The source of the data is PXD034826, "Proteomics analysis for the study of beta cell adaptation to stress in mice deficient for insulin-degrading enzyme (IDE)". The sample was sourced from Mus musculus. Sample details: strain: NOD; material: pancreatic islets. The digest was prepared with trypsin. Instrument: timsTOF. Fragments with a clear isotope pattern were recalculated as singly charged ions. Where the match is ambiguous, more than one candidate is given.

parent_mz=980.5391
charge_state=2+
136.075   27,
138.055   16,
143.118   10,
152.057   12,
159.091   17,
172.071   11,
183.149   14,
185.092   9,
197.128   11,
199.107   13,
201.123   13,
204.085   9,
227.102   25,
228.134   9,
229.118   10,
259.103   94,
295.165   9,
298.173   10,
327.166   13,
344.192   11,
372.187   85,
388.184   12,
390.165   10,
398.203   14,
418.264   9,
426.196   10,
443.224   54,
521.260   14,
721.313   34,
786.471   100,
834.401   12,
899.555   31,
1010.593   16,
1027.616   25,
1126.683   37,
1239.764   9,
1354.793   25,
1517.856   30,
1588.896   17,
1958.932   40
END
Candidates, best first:
- (cam)-SNLAYDIVQLPTGLTGIK [medium]
Measured neutral mass: 1959.064 Da
Interpreted peaks:
136.075	imm Y
199.107	internal-PT
201.123	internal-DI-CO
228.134	internal-NL
229.118	internal-DI
259.103	b2
344.192	a3
372.187	b3
418.264	y4
426.196	b4-NH3
443.224	b4
721.313	b6
786.471	y8
834.401	b7
899.555	y9
1010.593	y10-NH3
1027.616	y10
1126.683	y11
1239.764	y12
1354.793	y13
1517.856	y14
1588.896	y15